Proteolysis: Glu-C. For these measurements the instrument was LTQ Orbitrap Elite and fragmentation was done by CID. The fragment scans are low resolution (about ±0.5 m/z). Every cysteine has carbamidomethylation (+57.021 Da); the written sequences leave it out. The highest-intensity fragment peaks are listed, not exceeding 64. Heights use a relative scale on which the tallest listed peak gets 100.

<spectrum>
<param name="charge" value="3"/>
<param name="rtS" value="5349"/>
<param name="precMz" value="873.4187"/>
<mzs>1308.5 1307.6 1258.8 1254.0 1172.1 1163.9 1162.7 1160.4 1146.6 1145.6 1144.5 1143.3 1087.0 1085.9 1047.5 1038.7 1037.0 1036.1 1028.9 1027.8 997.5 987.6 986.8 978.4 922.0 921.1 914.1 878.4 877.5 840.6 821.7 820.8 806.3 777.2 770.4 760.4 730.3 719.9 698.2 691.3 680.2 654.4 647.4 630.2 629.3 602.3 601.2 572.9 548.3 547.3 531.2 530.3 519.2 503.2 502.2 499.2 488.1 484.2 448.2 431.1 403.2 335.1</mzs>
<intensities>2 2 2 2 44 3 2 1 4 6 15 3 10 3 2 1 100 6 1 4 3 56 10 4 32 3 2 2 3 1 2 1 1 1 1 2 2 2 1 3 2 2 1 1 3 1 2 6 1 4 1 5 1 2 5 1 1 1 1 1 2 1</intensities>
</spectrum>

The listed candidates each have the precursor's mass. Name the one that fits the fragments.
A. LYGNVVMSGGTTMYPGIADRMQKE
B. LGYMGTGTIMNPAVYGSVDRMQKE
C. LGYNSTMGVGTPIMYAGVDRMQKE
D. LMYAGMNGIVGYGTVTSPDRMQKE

(A)
b and y ions with a match: 21 for A, 6 for B, 6 for C and 3 for D.

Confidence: 0.99
Annotated peaks:
y(5): 691.3
y(7): 877.5
y(9): 1047.5
y(10): 1144.5
y(10)^2+: 572.9
y(11): 1307.6
y(18)^2+: 986.8
y(20)^2+: 1085.9
y(21)^2+: 1143.3
b(5): 547.3
b(10): 978.4
b(5)-NH3: 530.3
b(6)-NH3: 629.3
b(5)-NH3 13C: 531.2
b(5) 13C: 548.3
b(6)-NH3 13C: 630.2
y(7) 13C: 878.4
y(10) 13C: 1145.6
y(11) 13C: 1308.5